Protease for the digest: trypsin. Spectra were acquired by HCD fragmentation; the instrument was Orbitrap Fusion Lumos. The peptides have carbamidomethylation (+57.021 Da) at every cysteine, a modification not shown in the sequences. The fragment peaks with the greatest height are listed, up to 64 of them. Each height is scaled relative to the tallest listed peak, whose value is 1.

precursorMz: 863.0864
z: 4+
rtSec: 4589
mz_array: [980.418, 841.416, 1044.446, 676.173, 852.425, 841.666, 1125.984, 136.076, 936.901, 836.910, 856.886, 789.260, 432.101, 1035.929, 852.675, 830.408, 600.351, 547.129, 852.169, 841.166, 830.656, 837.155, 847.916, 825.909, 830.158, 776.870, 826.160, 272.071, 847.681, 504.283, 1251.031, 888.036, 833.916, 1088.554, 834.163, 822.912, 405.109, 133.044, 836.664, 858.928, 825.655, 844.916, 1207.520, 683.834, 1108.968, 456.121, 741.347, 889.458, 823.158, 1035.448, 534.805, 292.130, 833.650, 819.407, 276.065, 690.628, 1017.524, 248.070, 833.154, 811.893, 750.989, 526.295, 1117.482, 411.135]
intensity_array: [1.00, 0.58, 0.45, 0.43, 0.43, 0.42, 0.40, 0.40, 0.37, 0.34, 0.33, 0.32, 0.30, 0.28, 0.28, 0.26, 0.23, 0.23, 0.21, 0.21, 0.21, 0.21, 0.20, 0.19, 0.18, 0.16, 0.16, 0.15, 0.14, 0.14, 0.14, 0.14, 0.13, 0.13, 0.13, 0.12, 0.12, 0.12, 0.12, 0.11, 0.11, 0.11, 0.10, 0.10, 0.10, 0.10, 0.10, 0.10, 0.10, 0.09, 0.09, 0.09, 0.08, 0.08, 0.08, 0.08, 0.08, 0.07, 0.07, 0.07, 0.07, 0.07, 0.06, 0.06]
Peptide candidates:
- CQ[-17.0265]CDELCSYYQSCCADFMAECKPQVTR (75%)
Annotated peaks: y16++ at 980.418, y17++ at 1044.446, b5 at 676.173, y18++ at 1125.984, immonium Y at 136.076, y15++ at 936.901, y14++ at 856.886, b6 at 789.260, b3 at 432.101, y17-NH3++ at 1035.929, y5 at 600.351, b4 at 547.129, y13++ at 776.870, b2 at 272.071, y20++ at 1251.031, y9 at 1088.554, internal CDE at 405.109, a1 at 133.044, y19++ at 1207.520, y11++ at 683.834, y12++ at 741.347, y17-H2O++ at 1035.448, internal YQ at 292.130, internal CD at 276.065, y8 at 1017.524, internal CS at 248.070, y18+++ at 750.989, y18-NH3++ at 1117.482, internal CSY at 411.135